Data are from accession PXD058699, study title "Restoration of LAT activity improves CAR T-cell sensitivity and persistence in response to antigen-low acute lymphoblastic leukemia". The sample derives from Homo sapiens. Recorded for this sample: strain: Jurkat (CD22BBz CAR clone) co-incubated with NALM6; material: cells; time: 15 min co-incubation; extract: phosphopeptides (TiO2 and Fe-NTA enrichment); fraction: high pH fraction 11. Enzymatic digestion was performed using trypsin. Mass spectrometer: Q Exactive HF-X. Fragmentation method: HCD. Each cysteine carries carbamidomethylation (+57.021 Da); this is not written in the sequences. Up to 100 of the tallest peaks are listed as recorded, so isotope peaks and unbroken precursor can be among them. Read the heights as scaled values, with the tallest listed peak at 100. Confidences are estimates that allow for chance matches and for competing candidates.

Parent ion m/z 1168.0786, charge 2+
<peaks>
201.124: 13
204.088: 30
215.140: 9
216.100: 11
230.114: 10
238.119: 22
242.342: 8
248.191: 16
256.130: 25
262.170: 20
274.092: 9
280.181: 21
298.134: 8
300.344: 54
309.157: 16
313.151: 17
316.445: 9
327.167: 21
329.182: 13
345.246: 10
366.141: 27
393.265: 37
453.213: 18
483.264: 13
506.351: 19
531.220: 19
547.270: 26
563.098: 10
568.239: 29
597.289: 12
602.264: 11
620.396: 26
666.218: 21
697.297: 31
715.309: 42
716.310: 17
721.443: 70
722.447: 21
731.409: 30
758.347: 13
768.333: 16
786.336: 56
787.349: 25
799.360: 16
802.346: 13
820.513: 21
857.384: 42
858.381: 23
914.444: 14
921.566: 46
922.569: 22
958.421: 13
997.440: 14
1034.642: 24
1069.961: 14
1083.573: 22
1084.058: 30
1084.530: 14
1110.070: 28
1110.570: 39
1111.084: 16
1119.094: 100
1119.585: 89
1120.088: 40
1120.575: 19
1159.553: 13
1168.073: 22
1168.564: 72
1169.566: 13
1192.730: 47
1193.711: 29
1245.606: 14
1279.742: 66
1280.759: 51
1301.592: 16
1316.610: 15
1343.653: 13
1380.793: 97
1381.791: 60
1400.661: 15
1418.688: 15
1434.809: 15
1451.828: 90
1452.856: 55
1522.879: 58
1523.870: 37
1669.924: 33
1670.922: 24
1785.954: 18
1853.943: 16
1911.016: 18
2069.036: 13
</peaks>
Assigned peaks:
m/z 201.12: int TV
m/z 215.14: int TL
m/z 216.10: int TN
m/z 238.12: b(3)-H2O
m/z 256.13: b(3)
m/z 262.17: y(2)-H2O
m/z 280.18: y(2)
m/z 309.16: b(4)-H2O
m/z 313.15: int PSAG
m/z 327.17: b(4)
m/z 329.18: int TNL
m/z 393.27: y(3)
m/z 453.21: b(6)-H3PO4
m/z 506.35: y(4)
m/z 568.24: b(7)-H3PO4
m/z 620.40: y(5)
m/z 666.22: b(7)
m/z 715.31: b(8)-H3PO4
m/z 716.31: b(8)-H3PO4 isotope
m/z 721.44: y(6)
m/z 722.45: y(6) isotope
m/z 786.34: b(9)-H3PO4
m/z 820.51: y(7)
m/z 857.38: b(10)-H3PO4
m/z 858.38: b(10)-H3PO4 isotope
m/z 921.57: y(8)
m/z 922.57: y(8) isotope
m/z 958.42: b(11)-H3PO4
m/z 1034.64: y(9)
m/z 1083.57: y(22)-H3PO4++
m/z 1119.09: parent-H3PO4++
m/z 1159.55: parent-NH3++
m/z 1168.07: parent++
m/z 1192.73: y(11)
m/z 1279.74: y(12)
m/z 1316.61: b(15)-H3PO4
m/z 1380.79: y(13)
m/z 1381.79: y(13) isotope
m/z 1434.81: y(14)-NH3
m/z 1451.83: y(14)
m/z 1522.88: y(15)
m/z 1523.87: y(15) isotope
m/z 1669.92: y(16)
m/z 1670.92: y(16) isotope
m/z 1911.02: y(19)-H3PO4
Interpretation: APSAGS(+79.97)DFAATSGTLTVTNLLEK(+4.03) (almost certain)
Modifications: phosphorylation on S6 and a SILAC label on K23
Mass error: +5.7 ppm
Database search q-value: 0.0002